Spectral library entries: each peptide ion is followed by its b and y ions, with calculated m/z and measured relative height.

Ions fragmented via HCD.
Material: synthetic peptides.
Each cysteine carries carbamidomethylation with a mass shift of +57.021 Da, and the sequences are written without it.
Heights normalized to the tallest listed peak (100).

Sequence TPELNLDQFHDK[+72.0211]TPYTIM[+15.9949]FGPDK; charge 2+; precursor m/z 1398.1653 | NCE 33
147.113	13	y(1)
199.108	14	b(2)
262.140	16	y(2)
328.150	34	b(3)
359.193	59	y(3)
416.214	100	y(4)
441.234	13	b(4)
555.277	22	b(5)
563.282	66	y(5)
710.318	25	y(6)
1184.566	30	y(10)
1510.717	16	b(12)
1611.765	25	b(13)

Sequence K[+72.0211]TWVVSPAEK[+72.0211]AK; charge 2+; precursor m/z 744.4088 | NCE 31
147.113	63	y(1)
218.150	18	y(2)
302.171	73	b(2)
358.203	3	y(6)²⁺
418.266	21	y(3)
488.250	66	b(3)
547.309	13	y(4)
587.319	33	b(4)
618.346	4	y(5)
644.351	6	y(11)²⁺
686.387	9	b(5)
715.398	81	y(6)
773.419	5	b(6)
802.430	85	y(7)
901.499	100	y(8)
941.509	1	b(8)
1000.567	36	y(9)
1070.552	3	b(9)
1186.647	55	y(10)
1270.668	2	b(10)
1287.694	6	y(11)

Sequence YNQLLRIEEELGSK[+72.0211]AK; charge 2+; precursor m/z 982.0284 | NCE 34
147.113	100	y(1)
218.150	77	y(2)
406.172	19	b(3)
418.266	38	y(3)
505.298	30	y(4)
562.320	58	y(5)
675.404	29	y(6)
788.441	25	b(6)
1159.611	34	b(9)
1288.653	52	b(10)
1545.791	70	b(13)

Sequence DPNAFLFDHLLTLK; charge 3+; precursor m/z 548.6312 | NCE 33
147.113	81	y(1)
213.087	41	b(2)
260.197	31	y(2)
327.130	29	b(3)
361.245	46	y(3)
362.739	37	y(6)²⁺
398.167	27	b(4)
420.253	15	y(7)²⁺
474.329	52	y(4)
493.787	68	y(8)²⁺
529.241	5	b(9)²⁺
545.235	9	b(5)
550.329	84	y(9)²⁺
587.413	42	y(5)
623.863	40	y(10)²⁺
658.320	4	b(6)
659.382	23	y(11)²⁺
716.403	13	y(12)²⁺
724.472	44	y(6)
805.388	4	b(7)
839.499	62	y(7)
986.567	100	y(8)
1099.651	45	y(9)
1246.719	16	y(10)

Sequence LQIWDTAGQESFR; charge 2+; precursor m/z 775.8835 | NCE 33
175.119	14	y(1)
242.150	100	b(2)
322.187	3	y(2)
355.234	14	b(3)
409.219	6	y(3)
448.217	2	y(8)²⁺
538.262	3	y(4)
541.313	3	b(4)
666.321	2	y(5)
723.342	25	y(6)
757.388	2	b(6)
794.379	20	y(7)
895.427	41	y(8)
1010.454	52	y(9)
1196.533	78	y(10)
1309.617	55	y(11)

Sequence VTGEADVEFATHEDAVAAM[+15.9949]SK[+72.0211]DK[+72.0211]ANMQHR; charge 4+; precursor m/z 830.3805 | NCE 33
175.119	42	y(1)
201.123	95	b(2)
258.145	18	b(3)
286.142	19	y(4)²⁺
312.178	46	y(2)
343.164	15	y(5)²⁺
387.187	20	b(4)
440.236	29	y(3)
478.740	31	y(7)²⁺
536.254	10	y(8)²⁺
571.277	25	y(4)
573.251	11	b(6)
636.312	11	y(9)²⁺
679.828	22	y(10)²⁺
685.320	60	y(5)
753.345	24	y(11)²⁺
756.357	66	y(6)
788.864	14	y(12)²⁺
824.383	20	y(13)²⁺
840.053	10	y(21)³⁺
873.917	8	y(14)²⁺
883.067	17	y(22)³⁺
909.435	9	y(15)²⁺
916.090	9	y(23)³⁺
916.748	11	b(25)³⁺
948.431	8	b(9)
954.432	6	y(24)³⁺
956.473	58	y(7)
966.949	10	y(16)²⁺
978.112	16	y(25)³⁺
1019.468	13	b(10)
1024.449	7	b(20)²⁺
1031.470	16	y(17)²⁺
1040.133	9	y(27)³⁺
1071.500	100	y(8)
1073.815	7	y(28)³⁺
1100.000	26	y(18)²⁺
1150.523	23	y(19)²⁺
1186.042	22	y(20)²⁺
1259.576	25	y(21)²⁺
1271.616	35	y(9)
1324.097	12	y(22)²⁺
1358.648	66	y(10)
1373.632	14	y(23)²⁺
1374.619	7	b(25)²⁺
1505.683	8	y(11)
1572.681	5	b(15)
1572.698	5	b(28)²⁺
1576.721	8	y(12)
1647.758	10	y(13)

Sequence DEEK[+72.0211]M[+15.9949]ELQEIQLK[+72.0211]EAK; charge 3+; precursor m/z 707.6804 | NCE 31
147.113	50	y(1)
218.150	54	y(2)
245.077	46	b(2)
347.193	36	y(3)
361.139	25	b(5)²⁺
374.119	30	b(3)
425.660	30	b(6)²⁺
451.271	15	y(7)²⁺
482.202	18	b(7)²⁺
515.793	5	y(8)²⁺
547.309	92	y(4)
574.235	43	b(4)
660.393	84	y(5)
721.271	33	b(5)
788.451	100	y(6)
850.313	91	b(6)
901.535	44	y(7)
952.446	2	b(14)²⁺
963.398	32	b(7)
1030.578	86	y(8)
1091.456	14	b(8)
1158.636	22	y(9)
1220.499	29	b(9)
1271.721	3	y(10)